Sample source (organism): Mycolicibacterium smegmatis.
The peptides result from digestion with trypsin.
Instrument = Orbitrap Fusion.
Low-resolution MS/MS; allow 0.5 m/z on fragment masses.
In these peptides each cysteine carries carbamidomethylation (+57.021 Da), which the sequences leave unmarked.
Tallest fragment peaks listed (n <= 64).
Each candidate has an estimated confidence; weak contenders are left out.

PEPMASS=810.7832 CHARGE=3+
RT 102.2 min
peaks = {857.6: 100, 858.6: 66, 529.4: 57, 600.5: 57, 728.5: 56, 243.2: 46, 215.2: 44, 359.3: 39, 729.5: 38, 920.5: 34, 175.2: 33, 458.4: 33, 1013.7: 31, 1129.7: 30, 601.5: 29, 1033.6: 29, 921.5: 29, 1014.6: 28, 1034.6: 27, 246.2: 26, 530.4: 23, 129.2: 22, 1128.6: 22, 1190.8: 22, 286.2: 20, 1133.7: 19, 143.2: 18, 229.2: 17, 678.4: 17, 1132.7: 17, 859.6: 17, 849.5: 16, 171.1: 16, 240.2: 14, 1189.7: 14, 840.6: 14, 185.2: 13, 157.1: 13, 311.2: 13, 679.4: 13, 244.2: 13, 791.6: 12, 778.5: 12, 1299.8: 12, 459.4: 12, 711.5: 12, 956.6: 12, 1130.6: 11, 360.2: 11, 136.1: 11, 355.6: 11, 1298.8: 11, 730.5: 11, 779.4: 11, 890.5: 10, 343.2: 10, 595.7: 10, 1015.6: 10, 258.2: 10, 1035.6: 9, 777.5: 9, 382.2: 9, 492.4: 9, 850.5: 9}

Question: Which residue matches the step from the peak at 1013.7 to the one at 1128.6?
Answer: Taking the difference yields 114.9, in agreement with aspartate (D), residue mass 115.0.

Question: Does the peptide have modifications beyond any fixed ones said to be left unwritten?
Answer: No, nothing to report.

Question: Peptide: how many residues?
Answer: The peptide is 24 residues long.

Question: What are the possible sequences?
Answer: IELGEVHAALVGLDGVEQAAVIAR 0.99

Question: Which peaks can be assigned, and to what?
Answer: 175.2 y1, 246.2 y2, 359.3 y3, 458.4 y4, 529.4 y5, 600.5 y6, 728.5 y7, 857.6 y8, 956.6 y9, 1013.7 y10, 1128.6 y11, 1298.8 y13, 791.6 y16++, 243.2 b2, 778.5 b7, 849.5 b8, 920.5 b9, 1033.6 b10, 1132.7 b11, 1189.7 b12, 595.7 b12++, 229.2 y2-NH3, 711.5 y7-NH3, 840.6 y8-NH3, 215.2 a2, 360.2 y3 13C, 459.4 y4 13C, 530.4 y5 13C, 601.5 y6 13C, 850.5 b8 13C, 858.6 y8 13C